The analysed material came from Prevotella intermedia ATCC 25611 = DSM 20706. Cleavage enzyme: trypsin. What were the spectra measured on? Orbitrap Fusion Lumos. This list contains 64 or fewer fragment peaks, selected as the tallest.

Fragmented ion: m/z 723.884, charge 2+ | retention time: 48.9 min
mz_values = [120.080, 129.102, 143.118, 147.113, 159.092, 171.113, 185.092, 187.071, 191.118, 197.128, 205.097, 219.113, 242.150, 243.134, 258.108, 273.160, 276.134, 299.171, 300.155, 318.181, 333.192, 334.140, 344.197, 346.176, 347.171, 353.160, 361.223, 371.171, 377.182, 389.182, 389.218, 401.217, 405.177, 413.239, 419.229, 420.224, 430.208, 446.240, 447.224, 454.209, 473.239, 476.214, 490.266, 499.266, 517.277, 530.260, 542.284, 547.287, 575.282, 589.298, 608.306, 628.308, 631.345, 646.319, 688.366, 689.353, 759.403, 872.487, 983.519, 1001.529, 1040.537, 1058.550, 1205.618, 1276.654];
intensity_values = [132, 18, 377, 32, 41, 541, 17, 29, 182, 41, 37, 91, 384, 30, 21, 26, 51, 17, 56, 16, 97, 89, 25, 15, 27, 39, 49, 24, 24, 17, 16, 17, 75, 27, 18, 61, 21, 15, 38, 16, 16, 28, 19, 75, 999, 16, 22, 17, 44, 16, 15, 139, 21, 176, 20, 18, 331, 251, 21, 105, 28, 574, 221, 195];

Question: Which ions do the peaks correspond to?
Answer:
ion	m/z
y1 +K	147.113
y2 +W	333.192
y3 +S	420.224
y4 +P	517.277
y5 +E	646.319
y6 +L	759.403
y7 +I	872.487
y8 +E	1001.529
y9 +G	1058.550
y10 +F	1205.618
y11 +A	1276.654
b2 +AV	171.113
b3 +A	242.150
b4 +F	389.218
b5 +G	446.240
b6 +E	575.282
b7 +I	688.366
y1-H2O	129.102
y4-H2O	499.266
y5-H2O	628.308
y8-H2O	983.519
y9-H2O	1040.537
a2	143.118
a4	361.223
a6	547.287
int. PS	185.092
int. GE	187.071
int. AF-CO	191.118
int. FG	205.097
int. AF	219.113
int. EI	243.134
int. AFG	276.134
int. GEI	300.155
int. VAF	318.181
int. FGE	334.140
int. PSW-H2O	353.160
int. PSW	371.171
int. AFGE	405.177
int. GEIL	413.239
int. FGEI	447.224
Imm-F	120.080
Imm-W	159.092

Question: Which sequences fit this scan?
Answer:
#1 AVAFGEILEPSWK | 99%

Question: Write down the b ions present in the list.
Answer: b2, b3, b4, b5, b6 and b7.